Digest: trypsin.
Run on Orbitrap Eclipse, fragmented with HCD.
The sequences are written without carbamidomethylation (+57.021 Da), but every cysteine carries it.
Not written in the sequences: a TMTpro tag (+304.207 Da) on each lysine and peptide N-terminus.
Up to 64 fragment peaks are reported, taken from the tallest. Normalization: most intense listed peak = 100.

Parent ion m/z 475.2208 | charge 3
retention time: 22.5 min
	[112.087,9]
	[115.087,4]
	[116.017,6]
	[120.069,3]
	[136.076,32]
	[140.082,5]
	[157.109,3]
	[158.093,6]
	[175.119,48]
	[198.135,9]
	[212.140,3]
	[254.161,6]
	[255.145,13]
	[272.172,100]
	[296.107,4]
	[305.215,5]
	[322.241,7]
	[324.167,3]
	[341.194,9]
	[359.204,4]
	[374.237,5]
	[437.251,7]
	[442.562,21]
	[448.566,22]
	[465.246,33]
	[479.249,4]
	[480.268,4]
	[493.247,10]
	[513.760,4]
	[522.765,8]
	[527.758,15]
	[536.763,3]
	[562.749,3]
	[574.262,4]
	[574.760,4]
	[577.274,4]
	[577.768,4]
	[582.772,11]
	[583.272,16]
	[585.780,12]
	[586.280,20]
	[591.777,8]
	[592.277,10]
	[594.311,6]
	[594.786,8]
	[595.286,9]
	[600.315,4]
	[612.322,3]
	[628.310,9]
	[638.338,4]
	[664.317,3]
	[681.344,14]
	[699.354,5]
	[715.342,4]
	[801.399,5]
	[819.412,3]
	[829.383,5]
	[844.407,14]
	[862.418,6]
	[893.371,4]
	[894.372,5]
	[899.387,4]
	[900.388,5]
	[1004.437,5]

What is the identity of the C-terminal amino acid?
Arginine, symbol R.

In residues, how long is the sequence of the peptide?
It has 8 residues.

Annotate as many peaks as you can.
175.12 = y1 +R | 272.17 = y2 +P | 465.25 = b1 +C | 628.31 = b2 +Y | 715.34 = b3 +S | 829.38 = b4 +N | 493.25 = b5++ +R | 157.11 = y1-H2O | 158.09 = y1-NH3 | 254.16 = y2-H2O | 255.15 = y2-NH3 | 341.19 = y3-H3PO4 | 527.76 = b6-H3PO4++ | 437.25 = a1 | 600.32 = a2 | 442.56 = prec-H3PO4+++ | 112.09 = immonium R-NH3 | 136.08 = immonium Y | 305.22 = cleaved tag

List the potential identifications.
CYSNRS[Phospho]PR (confidence 99%)